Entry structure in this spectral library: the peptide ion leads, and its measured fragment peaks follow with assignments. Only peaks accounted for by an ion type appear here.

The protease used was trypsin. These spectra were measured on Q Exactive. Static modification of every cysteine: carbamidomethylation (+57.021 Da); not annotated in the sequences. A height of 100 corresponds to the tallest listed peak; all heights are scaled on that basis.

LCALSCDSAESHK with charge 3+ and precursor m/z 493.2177
102.056	11	imm. E
110.072	53	imm. H
129.103	21	y1-H2O
130.087	24	y1-NH3
133.043	90	imm. C(cam)
147.113	24	y1
246.127	16	a2
254.150	48	int(ALS-H2O)
266.162	32	y2-H2O
272.161	13	int(ALS)
274.122	71	b2
284.172	49	y2
345.159	100	b3
353.193	10	y3-H2O
363.097	18	int(SCD)
371.204	54	y3
425.178	10	int(AESH)
430.248	10	a4
432.191	11	int(CALS)
458.243	16	b4
482.236	13	y4-H2O
500.247	27	y4
527.265	10	b5-H2O
553.272	9	y5-H2O
571.284	40	y5
640.306	11	y6-H2O
658.316	66	y6
755.332	16	y7-H2O
773.344	57	y7
933.374	29	y8
1002.393	12	y9-H2O
1020.407	74	y9
1133.492	22	y10
Reliability: 99%

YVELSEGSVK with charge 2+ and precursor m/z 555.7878
84.045	2	imm. E-H2O
84.081	4	imm. K-NH3
86.097	7	imm. L/I
102.055	4	imm. E
129.102	6	y1-H2O
130.086	3	y1-NH3
136.076	100	imm. Y
147.113	8	y1
201.123	3	int(LS)
217.082	2	int(SE)
229.118	4	int(VE)
235.144	87	a2
246.181	2	y2
256.093	1	int(SEG-H2O)
263.139	18	b2
274.103	3	int(SEG)
333.213	3	y3
361.135	2	int(SEGS)
372.224	2	y4-H2O
390.234	9	y4
392.181	4	b3
519.278	3	y5
606.310	13	y6
719.394	13	y7
830.425	9	y8-H2O
848.436	30	y8
947.504	4	y9
Reliability: 99%

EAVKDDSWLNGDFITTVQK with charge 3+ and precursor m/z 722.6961
159.092	100	imm. W
172.072	27	int(NG)
173.092	16	a2
173.129	8	int(TV-CO)
183.076	8	b2-H2O
183.113	7	int(TV-H2O)
185.092	12	int(TT-H2O)
201.087	19	b2
201.123	6	int(TV)
203.103	10	int(TT)
228.135	25	int(LN)
233.165	16	int(FI-CO)
244.129	4	int(KD)
257.161	22	y2-H2O
258.145	40	y2-NH3
261.160	7	int(FI)
274.119	4	int(SW)
275.171	32	y2
282.145	4	b3-H2O
287.099	19	int(NGD)
320.124	9	int(GDF)
374.240	28	y3
389.146	4	int(DSW)
434.167	9	int(NGDF)
475.288	33	y4
502.230	4	int(DSWL)
504.173	8	int(DDSW)
525.267	9	b5-H2O
576.335	76	y5
640.294	11	b6-H2O
658.304	7	b6
689.419	46	y6
727.324	17	b7-H2O
745.334	16	b7
836.488	36	y7
903.420	4	a8
913.403	15	b8-H2O
931.416	38	b8
951.514	16	y8
1008.535	31	y9
1026.485	4	b9-H2O
1044.500	7	b9
1105.551	12	y10-NH3
1122.579	35	y10
1330.589	4	b12
Reliability: 99%

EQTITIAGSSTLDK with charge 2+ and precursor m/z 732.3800
101.072	12	imm. Q
102.055	13	a1
129.066	45	int(AG)
129.103	15	y1-H2O
130.086	9	y1-NH3
147.113	15	y1
187.144	30	int(TI-CO)
189.087	11	int(ST)
215.139	27	int(TI)
240.098	46	b2-H2O
258.108	33	b2
262.140	7	y2
341.145	94	b3-H2O
359.157	10	b3
375.225	10	y3
555.278	11	b5-H2O
707.356	66	y7
778.393	67	y8
891.477	35	y9
992.527	100	y10
1105.607	25	y11
1206.657	22	y12
Reliability: 90%

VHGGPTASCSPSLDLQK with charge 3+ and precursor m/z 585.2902
129.103	27	y1-H2O
130.087	16	y1-NH3
133.043	56	imm. C(cam)
147.113	28	y1
157.097	14	int(SP-CO)
167.082	5	int(SP-H2O)
185.092	27	int(SP)
201.123	7	int(SL)
237.135	33	b2
242.150	7	int(LQ)
248.070	15	int(SC)
257.161	5	y2-H2O
258.145	19	y2-NH3
275.172	20	y2
316.150	13	int(SLD)
351.178	13	b4
388.256	22	y3
413.203	27	int(PSLD)
503.283	15	y4
526.288	12	int(PSLDL)
531.268	28	b6-H2O
549.279	19	b6
602.304	14	b7-H2O
616.367	17	y5
620.316	53	b7
654.347	5	int(PSLDLQ)
689.338	26	b8-H2O
703.400	37	y6
707.346	19	b8
782.441	6	y7-H2O
800.452	100	y7
867.378	5	b9
887.485	31	y8
936.399	5	b10-H2O
1047.515	6	y9
Reliability: 99%